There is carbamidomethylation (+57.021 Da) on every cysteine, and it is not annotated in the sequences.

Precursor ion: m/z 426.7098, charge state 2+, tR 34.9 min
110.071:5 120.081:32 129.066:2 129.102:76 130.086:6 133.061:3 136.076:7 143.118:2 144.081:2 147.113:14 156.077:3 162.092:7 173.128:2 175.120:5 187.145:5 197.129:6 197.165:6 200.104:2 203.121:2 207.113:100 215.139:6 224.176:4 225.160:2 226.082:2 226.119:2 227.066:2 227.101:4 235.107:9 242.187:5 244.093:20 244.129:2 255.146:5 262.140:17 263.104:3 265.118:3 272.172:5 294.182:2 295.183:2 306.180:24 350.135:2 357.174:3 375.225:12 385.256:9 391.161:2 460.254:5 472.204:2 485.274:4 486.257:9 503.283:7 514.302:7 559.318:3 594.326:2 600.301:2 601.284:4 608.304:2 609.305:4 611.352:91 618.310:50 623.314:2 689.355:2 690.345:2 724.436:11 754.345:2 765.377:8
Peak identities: 120.081: imm F, 129.102: y1-H2O, 130.086: y1-NH3, 147.113: y1, 207.113: a2, 235.107: b2, 244.093: int(DQ), 244.129: y2-H2O, 262.140: y2, 263.104: int(FD), 350.135: b3, 357.174: int(DQL), 375.225: y3, 391.161: int(FDQ), 472.204: int(DQLD), 485.274: y4-H2O, 486.257: y4-NH3, 503.283: y4, 600.301: y5-H2O, 601.284: y5-NH3, 618.310: y5, 765.377: y6
Peptide matches:
1) SFDQLDK, 99%
Cleavages seen: 6 of 6 | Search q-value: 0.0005 | Protein: Si:ch1073-126c3.2 (si:ch1073-126c3.2, B8JME6) | Position in protein: 37-43 | Neutral mass: 851.405 Da | Termini: one end was not made by the enzyme

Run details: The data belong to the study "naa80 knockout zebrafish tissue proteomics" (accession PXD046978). Taxon: Danio rerio. Enzyme: trypsin. Spectra from Orbitrap Exploris 480, fragmentation method HCD.